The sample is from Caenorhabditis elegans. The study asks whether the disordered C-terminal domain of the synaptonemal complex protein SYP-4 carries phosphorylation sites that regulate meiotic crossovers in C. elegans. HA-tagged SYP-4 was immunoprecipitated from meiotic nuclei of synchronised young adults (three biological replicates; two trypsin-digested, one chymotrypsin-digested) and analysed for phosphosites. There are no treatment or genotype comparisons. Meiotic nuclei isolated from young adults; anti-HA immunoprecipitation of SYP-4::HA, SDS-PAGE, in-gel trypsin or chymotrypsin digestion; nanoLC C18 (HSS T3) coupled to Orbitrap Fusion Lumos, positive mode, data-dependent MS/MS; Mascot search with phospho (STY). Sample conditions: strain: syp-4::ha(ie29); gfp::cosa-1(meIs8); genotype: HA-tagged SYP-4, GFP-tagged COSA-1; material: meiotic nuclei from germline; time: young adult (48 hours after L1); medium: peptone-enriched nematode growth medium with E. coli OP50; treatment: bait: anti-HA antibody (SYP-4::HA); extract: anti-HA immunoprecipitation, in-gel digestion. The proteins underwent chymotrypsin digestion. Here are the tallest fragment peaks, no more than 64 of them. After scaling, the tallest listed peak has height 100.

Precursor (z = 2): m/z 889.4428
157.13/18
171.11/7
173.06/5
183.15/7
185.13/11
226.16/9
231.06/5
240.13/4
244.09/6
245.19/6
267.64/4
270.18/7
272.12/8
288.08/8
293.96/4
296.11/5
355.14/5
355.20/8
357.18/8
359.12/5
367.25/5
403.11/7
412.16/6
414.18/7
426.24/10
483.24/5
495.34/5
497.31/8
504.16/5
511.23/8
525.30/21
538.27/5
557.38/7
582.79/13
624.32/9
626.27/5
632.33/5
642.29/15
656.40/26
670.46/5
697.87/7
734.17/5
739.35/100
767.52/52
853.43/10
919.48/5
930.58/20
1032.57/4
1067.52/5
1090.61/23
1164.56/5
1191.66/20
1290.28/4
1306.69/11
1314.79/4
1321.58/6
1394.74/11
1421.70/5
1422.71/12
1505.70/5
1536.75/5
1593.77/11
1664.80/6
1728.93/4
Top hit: LAGDDDTC[Carbamidomethyl]YPIRGVIL
Probability correct: 99%
Lower-ranked matches: nothing close
PTMs: carbamidomethylation on C8; Monoisotopic mass: 1776.8716 Da; Precursor error: -0.3 ppm; Bond coverage: 12 of 15; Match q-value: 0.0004; Protein: D-aspartate oxidase 2 (ddo-2, Q19564); Observed mass: 1776.871 Da; Specificity: one end was not made by the enzyme
Peak annotations: [(157.13, "a2"), (185.13, "b2"), (244.09, "int(AGD)"), (245.19, "y2"), (270.18, "int(GVI)"), (288.08, "int(GDD)"), (357.18, "b4"), (359.12, "int(AGDD)"), (367.25, "int(PIR)"), (403.11, "int(GDDD)"), (557.38, "y5"), (670.46, "y6"), (767.52, "y7"), (930.58, "y8"), (1090.61, "y9"), (1191.66, "y10"), (1306.69, "y11"), (1421.70, "y12"), (1536.75, "y13"), (1593.77, "y14"), (1664.80, "y15")]